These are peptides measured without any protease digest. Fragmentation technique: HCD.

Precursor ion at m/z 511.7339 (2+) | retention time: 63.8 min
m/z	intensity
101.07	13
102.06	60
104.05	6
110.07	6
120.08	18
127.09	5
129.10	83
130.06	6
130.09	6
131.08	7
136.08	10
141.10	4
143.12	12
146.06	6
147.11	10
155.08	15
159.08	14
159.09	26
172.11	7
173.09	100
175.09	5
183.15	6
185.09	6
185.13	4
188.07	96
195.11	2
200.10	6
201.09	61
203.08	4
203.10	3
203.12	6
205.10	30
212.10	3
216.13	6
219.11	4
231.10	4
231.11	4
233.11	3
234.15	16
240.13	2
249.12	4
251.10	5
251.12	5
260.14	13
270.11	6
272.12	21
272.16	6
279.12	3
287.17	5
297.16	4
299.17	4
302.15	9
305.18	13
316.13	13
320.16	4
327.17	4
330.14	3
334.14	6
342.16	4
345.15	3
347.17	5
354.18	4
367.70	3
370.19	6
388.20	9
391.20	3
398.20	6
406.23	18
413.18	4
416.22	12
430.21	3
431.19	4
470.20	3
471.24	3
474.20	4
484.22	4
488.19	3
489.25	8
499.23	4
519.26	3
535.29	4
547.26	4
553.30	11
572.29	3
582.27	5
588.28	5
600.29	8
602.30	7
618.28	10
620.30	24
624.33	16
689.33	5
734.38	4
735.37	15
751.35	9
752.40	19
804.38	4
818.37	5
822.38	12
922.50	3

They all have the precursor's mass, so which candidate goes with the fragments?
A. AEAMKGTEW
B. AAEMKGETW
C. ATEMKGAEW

Choice A, AEAMKGTEW.

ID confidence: confident, 99%
Fragment ions: 205.10 [y1], 334.14 [y2], 620.30 [y5], 751.35 [y6], 822.38 [y7], 201.09 [b2], 272.12 [b3], 588.28 [b6], 689.33 [b7], 818.37 [b8], 316.13 [y2-H2O], 474.20 [y4-H2O], 602.30 [y5-H2O], 173.09 [a2], 287.17 [internal KGT], 388.20 [internal AMKG], 416.22 [internal KGTE], 102.06 [Imm-E], 104.05 [Imm-M], 159.09 [Imm-W]
Another precursor seems to contribute: TGIQAFTASK, 2+, precursor 512.28. Ions: 147.11 [y1], 159.08 [b2], 234.15 [y2], 272.16 [b3], 305.18 [y3], 406.23 [y4], 553.30 [y5], 624.33 [y6], 752.40 [y7], 922.50 [y9]